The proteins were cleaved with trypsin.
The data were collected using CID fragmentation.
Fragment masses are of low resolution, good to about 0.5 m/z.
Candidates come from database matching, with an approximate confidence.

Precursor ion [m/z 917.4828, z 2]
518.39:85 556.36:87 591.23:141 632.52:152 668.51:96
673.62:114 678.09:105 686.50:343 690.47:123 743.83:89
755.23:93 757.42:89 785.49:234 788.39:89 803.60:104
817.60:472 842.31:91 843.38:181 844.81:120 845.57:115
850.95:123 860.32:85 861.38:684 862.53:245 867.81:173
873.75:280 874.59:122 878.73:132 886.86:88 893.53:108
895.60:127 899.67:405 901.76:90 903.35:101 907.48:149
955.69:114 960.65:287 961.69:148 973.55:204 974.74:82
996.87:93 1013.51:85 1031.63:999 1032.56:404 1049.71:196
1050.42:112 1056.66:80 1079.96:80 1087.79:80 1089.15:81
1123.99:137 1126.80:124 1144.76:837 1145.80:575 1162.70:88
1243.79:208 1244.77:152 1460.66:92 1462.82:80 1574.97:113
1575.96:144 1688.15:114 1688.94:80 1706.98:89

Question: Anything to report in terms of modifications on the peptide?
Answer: No modifications to list.

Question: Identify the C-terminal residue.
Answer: K, that is, lysine.

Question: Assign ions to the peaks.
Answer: [(591.23, "b5"), (632.52, "y5"), (686.50, "y12++"), (690.47, "b6"), (785.49, "b7-H2O"), (803.60, "b7"), (817.60, "y14++"), (861.38, "y7"), (862.53, "y7 isotope"), (955.69, "b9-H2O"), (960.65, "y8"), (961.69, "y8 isotope"), (973.55, "b9"), (974.74, "b9 isotope"), (1031.63, "y9"), (1032.56, "y9 isotope"), (1087.79, "b10"), (1126.80, "y10-H2O"), (1144.76, "y10"), (1145.80, "y10 isotope"), (1243.79, "y11"), (1244.77, "y11 isotope"), (1574.97, "b14")]

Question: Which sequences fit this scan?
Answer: VTFDQVIAVNDDKELK
Assignment confidence: 0.99
Alternative assignments: none close

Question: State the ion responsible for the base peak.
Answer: Ion y9 is the peak at m/z 1031.63: the last 9 residues (AVNDDKELK), charge 1+.

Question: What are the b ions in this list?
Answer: b5, b6, b7, b9, b10 and b14.

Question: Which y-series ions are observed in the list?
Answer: y5, y7, y8, y9, y10, y11, y12 and y14.

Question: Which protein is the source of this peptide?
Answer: Large ribosomal subunit protein bL21 (rplU, A0A1M5ZGJ6, Butyrivibrio fibrisolvens), residues 33 to 48.